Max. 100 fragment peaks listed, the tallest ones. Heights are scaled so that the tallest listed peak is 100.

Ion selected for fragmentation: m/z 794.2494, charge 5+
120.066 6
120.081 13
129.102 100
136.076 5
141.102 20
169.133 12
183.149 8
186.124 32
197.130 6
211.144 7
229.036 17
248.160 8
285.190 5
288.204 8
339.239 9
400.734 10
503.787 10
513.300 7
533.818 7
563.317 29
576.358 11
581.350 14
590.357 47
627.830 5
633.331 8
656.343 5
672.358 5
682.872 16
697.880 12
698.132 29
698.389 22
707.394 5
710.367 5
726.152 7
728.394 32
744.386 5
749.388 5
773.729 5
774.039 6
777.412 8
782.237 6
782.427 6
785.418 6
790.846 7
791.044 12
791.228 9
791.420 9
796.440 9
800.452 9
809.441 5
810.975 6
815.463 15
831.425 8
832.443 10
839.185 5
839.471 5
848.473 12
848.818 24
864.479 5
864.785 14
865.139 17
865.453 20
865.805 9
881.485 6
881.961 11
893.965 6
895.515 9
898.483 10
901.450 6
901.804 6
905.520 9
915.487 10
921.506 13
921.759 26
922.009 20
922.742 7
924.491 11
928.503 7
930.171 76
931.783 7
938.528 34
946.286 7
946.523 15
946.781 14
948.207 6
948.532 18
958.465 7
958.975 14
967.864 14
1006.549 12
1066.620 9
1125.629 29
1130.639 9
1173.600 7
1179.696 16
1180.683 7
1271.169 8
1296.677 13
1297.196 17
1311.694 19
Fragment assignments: 120.066 is y1; 248.160 is y2; 800.452 is y7; 400.734 is y7++; 915.487 is y8; 1125.629 is y10; 563.317 is y10++; 627.830 is y11++; 1311.694 is y12; 656.343 is y12++; 1296.677 is y24++; 864.785 is y24+++; 930.171 is y26+++; 967.864 is y27+++; 285.190 is b2; 513.300 is b4; 728.394 is b7; 938.528 is b9; 1066.620 is b10; 533.818 is b10++; 1179.696 is b11; 590.357 is b11++; 815.463 is b23+++; 848.473 is b24+++; 948.207 is b27+++; 921.506 is b9-NH3; 581.350 is b11-H2O++; 790.846 is prec-NH3^5; 339.239 is int(PIK); 791.044 is prec-NH3^5 M+1
Putative IDs: {"K[+57.0215]VLDSGAPIKIPVGPETLGRIMNVIGEPIDERGPIKT": "15%", "KVLD[+57.0215]SGAPIKIPVGPETLGRIMNVIGEPIDERGPIKT": "10%", "[+57.0215]-KVLDSGAPIKIPVGPETLGRIMNVIGEPIDERGPIKT": "10%", "something else": "65%"}
The fragments leave the site open.
Observed mass: 3966.211 Da

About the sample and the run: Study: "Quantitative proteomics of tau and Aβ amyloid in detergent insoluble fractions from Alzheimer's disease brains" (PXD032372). The sample analysed here came from Homo sapiens. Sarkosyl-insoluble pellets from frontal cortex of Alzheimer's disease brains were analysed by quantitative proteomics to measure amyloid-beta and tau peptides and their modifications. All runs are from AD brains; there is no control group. The sample: material: frontal cortex; clinical group: Alzheimer's disease. The peptides result from digestion with Lys-N. Peptides were fragmented with HCD and the spectra were recorded on Orbitrap Eclipse.